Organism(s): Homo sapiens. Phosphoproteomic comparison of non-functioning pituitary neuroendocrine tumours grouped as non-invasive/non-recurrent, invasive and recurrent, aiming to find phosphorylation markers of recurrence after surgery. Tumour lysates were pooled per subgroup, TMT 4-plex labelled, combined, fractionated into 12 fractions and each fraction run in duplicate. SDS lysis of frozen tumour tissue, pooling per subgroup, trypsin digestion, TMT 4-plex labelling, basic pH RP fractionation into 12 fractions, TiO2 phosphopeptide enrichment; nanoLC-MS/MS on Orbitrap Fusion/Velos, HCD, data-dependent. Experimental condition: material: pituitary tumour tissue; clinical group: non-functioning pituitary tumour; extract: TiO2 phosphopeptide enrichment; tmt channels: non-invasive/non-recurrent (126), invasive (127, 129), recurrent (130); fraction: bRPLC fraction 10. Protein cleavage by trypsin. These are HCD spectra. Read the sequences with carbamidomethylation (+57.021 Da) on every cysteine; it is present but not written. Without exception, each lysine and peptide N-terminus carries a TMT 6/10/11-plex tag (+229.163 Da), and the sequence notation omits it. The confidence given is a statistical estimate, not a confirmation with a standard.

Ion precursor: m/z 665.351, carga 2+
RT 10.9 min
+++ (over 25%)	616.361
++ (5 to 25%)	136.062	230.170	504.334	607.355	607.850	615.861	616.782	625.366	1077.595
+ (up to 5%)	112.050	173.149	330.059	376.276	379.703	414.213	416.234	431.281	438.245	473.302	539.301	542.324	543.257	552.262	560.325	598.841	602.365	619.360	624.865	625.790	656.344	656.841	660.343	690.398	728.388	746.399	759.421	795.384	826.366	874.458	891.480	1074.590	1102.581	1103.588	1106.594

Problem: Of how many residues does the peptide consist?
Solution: The peptide is 8 residues long.

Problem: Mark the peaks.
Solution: 616.361 = precursor-H3PO4++, 504.334 = y3+, 230.170 = tag ion, 728.388 = b5-H3PO4+, 656.841 = precursor-NH3++, 759.421 = y6-H3PO4+, 826.366 = b5+, 376.276 = y1+, 473.302 = b2+, 656.344 = precursor-H2O++, 542.324 = b3-H3PO4+, 690.398 = y5+, 619.360 = y4+

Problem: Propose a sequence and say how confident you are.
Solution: SRS(ph)ADGAK (fairly confident, 95%)

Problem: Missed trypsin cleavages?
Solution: The number of missed sites is 1: after R2.

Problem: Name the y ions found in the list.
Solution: y1, y3, y4 and y5.